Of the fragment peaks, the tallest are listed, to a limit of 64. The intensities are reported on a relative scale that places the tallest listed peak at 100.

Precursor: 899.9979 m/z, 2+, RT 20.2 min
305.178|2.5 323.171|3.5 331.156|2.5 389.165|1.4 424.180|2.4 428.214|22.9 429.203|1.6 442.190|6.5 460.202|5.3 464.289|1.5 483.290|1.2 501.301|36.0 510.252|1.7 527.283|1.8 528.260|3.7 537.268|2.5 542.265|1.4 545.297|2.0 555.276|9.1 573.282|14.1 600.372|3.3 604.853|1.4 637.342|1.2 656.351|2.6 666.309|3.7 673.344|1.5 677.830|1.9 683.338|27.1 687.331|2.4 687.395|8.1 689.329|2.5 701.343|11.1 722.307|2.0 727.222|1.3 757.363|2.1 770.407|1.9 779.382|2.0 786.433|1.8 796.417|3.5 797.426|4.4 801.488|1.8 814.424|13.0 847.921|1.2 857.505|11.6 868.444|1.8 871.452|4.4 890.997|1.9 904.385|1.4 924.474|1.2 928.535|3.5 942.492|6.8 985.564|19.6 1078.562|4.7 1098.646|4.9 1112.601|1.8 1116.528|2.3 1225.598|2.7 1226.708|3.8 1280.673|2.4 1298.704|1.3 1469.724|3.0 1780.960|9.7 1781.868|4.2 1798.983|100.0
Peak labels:
- y3 +GTK, 305.178
- y5 +PV, 501.301
- y6 +V, 600.372
- y7 +S, 687.395
- y9 +GL, 857.505
- y10 +A, 928.535
- y11 +G, 985.564
- y12 +L, 1098.646
- y13 +Q, 1226.708
- b4, 389.165
- b5 +A, 460.202
- b6 +L, 573.282
- b7 +Q, 701.343
- b8 +L, 814.424
- b9 +G, 871.452
- b10 +A, 942.492
- b12 +GL, 1112.601
- b14 +SV, 1298.704
- y5-18, 483.290
- y13-18(2+), 604.853
- b5-18, 442.190
- b6-18, 555.276
- b7-18, 683.338
- b8-18, 796.417
- b10-18, 924.474
- b14-18, 1280.673
- a7, 673.344
- a8, 786.433
- prec-18(2+), 890.997
- prec, 1798.983
Peptide call: EGTTALQLGAGLSVPVGTK (confident)
Monoisotopic mass: 1797.9836 Da; Precursor error: -1.3 ppm; Share of listed intensity explained: 74%; Cleavages seen: 11 of 18

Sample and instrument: The sample was taken from Akkermansia muciniphila ATCC BAA-835. Sample conditions: strain: ATCC BAA-835; treatment: monoculture; medium: BHI base medium; material: cell pellet; time: 24 h. Proteolysis was carried out with trypsin. Analysis was carried out on timsTOF Pro.